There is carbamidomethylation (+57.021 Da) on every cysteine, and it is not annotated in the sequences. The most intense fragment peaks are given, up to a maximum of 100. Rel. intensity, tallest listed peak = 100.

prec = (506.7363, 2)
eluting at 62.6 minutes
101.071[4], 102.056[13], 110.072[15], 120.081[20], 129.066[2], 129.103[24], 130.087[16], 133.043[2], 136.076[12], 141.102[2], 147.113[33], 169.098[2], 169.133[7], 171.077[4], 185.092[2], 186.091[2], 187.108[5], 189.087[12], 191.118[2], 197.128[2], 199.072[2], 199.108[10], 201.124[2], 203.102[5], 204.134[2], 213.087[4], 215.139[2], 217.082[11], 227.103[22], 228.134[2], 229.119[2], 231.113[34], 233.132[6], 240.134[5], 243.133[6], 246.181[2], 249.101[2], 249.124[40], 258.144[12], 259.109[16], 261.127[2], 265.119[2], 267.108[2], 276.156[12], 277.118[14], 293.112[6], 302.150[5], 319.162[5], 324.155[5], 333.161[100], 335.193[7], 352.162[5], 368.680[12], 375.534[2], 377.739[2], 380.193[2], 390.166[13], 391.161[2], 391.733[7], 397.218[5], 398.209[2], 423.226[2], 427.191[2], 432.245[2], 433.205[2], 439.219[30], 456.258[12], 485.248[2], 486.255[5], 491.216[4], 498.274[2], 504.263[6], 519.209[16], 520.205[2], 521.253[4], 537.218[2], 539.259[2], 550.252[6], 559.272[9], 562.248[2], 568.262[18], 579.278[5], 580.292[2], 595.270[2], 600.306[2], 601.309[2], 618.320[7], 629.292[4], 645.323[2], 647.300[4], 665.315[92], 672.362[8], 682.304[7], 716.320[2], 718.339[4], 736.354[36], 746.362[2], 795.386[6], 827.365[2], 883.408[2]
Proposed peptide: Q[Deamidated]FAPEYEK (confident)
Modified residues: deamidation on Q1; Chemical formula: C47H65N9O16; Monoisotopic mass: 1011.4549 Da; Mass error: +3.1 ppm; Cleavages seen: 6 of 7; Source protein: Protein disulfide-isomerase A4 (PDIA4, P13667); Location: 96-103; Measured neutral mass: 1011.458 Da; Residues the ladder does not order: Q1-F2
Fragment ions:
| m/z | ion |
|---|---|
| 333.161 | y5++ |
| 665.315 | y5 |
| 249.124 | a2 |
| 736.354 | y6 |
| 147.113 | y1 |
| 439.219 | y3 |
| 129.103 | y1-H2O |
| 227.103 | PE internal |
| 120.081 | imm. F |
| 568.262 | y4 |
| 259.109 | b2-H2O |
| 130.087 | y1-NH3 |
| 519.209 | PEYE internal |
| 277.118 | b2 |
| 390.166 | PEY internal |
| 102.056 | a1 |
| 136.076 | imm. Y |
| 276.156 | y2 |
| 368.680 | y6++ |
| 258.144 | y2-H2O |
| 199.108 | PE-CO internal |
| 293.112 | EY internal |
| 550.252 | y4-H2O |
| 324.155 | y5-H2O++ |
| 718.339 | y6-H2O |
| 647.300 | y5-H2O |
| 169.098 | AP internal |
| 141.102 | AP-CO internal |
| 433.205 | y7-H2O++ |
| 265.119 | EY-CO internal |

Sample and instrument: Sample organism: Homo sapiens. Conditions of this sample: material: colorectal tissue, microdissected cells (FFPE); clinical group: normal mucosa. Protease used: trypsin. Fragmentation technique: HCD.